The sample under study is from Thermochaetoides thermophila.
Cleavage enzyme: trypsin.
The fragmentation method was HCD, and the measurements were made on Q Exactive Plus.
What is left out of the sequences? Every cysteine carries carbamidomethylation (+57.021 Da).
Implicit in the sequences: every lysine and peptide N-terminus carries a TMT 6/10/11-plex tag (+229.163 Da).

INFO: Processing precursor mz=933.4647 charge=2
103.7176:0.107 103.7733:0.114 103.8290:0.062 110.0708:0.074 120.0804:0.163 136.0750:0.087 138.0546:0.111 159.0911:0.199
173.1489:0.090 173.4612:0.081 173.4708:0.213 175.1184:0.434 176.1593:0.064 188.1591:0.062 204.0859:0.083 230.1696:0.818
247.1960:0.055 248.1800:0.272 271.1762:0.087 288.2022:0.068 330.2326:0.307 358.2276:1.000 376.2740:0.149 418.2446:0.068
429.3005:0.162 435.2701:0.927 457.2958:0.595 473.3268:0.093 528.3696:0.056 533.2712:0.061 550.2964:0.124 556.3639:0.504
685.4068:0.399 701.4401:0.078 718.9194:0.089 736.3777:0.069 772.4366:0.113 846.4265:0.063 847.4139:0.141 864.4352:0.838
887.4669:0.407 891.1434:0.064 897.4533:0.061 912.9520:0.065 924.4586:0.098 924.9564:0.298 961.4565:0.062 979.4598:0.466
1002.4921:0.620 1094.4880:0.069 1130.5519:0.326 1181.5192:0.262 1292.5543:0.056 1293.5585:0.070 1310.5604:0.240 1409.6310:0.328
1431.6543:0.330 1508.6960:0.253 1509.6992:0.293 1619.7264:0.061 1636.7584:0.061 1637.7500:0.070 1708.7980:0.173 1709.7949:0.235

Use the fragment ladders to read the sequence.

The precursor at m/z 933.4647, charge 2+, has a neutral mass of 1864.915 Da.

y ions, from the C-terminus, starting at water plus a proton (19.018):
y1 175.1184: +156.1006 = R
y2 288.2022: +113.0838 = L/I
y3 435.2701: +147.0679 = F
y4 550.2964: +115.0263 = D
y5 736.3777: +186.0813 = W
y6 864.4352: +128.0575 = Q
y7 979.4598: +115.0246 = D
y8 1094.4880: +115.0282 = D
y9 1181.5192: +87.0312 = S
y10 1310.5604: +129.0412 = E
y11 1409.6310: +99.0706 = V
y12 1508.6960: +99.0650 = V
From the last y ion to the whole peptide (MH+): 357.23 = Q with the terminal +229.16

b ions: N-terminus first, starting mass one proton (1.007):
b1 358.2276: +357.2203 = Q with the terminal +229.16
b2 457.2958: +99.0682 = V
b3 556.3639: +99.0681 = V
b4 685.4068: +129.0429 = E
b5 772.4366: +87.0298 = S
b6 887.4669: +115.0303 = D
b7 1002.4921: +115.0252 = D
b8 1130.5519: +128.0598 = Q
b10 1431.6543: +301.1024 = a gap that may be D + W (this step gives no order)
Mass difference, last b ion to MH+ minus H2O: 416.26 = a gap that this step does not resolve

The peptide matched here is QVVESDDQWDFLR; its mass is calculated as 1864.916 Da. The steps do not tell L from I, so the letters chosen there are not shown by the ladders.

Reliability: 0.99
Fragment ions:
b1+	358.23
y3+	435.27
y6+	864.44
cleaved tag	230.17
b7+	1002.49
b2+	457.30
b3+	556.36
y7+	979.46
y1+	175.12
b6+	887.47
b4+	685.41
b10+	1431.65
y11+	1409.63
b8+	1130.55
a1+	330.23
prec-NH3++	924.96
y12+ isotope	1509.70
y9+	1181.52
y12+	1508.70
y10+	1310.56
imm W	159.09
imm F	120.08
a2+	429.30
y6-NH3+	847.41
y4+	550.30
b5+	772.44
prec-H2O++	924.46
y2-NH3+	271.18
y10-H2O+ isotope	1293.56
y5+	736.38
y8+	1094.49
y2+	288.20
y3-NH3+	418.24
y6-H2O+	846.43
y7-H2O+	961.46
y4-NH3+	533.27
y10-H2O+	1292.55
a3+	528.37